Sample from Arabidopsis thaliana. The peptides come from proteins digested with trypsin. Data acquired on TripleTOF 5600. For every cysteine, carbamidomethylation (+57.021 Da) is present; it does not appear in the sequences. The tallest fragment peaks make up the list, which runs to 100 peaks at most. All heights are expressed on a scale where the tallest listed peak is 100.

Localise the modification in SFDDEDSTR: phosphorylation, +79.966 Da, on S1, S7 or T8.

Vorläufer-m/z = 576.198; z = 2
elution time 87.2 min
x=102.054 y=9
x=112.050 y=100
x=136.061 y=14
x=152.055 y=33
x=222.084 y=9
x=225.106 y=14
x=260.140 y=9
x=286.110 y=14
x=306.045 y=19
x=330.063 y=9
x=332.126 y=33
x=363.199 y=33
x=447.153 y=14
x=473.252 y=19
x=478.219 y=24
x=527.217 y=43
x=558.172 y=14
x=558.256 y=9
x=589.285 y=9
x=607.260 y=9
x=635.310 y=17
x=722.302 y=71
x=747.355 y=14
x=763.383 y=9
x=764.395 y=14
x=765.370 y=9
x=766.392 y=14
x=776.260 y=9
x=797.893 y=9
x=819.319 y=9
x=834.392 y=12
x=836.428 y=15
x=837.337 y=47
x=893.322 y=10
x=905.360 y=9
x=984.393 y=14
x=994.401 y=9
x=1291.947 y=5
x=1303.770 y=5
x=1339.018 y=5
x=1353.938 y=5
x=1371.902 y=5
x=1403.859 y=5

Localized to S1: S(ph)FDDEDSTR. The observation of y3 at 363.199, y6 at 722.302 and y7 at 837.337 is consistent with S1 and inconsistent with S7. A fit to y3 at 363.199, y6 at 722.302 and y7 at 837.337 is obtained with S1 and not with T8.

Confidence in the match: 0.99
Peaks accounted for:
722.302,y6
837.337,y7
527.217,p-H3PO4²⁺
332.126,b3-H3PO4
363.199,y3
478.219,y4
447.153,b4-H3PO4
984.393,y8
102.054,imm. E
607.260,y5
819.319,y7-H2O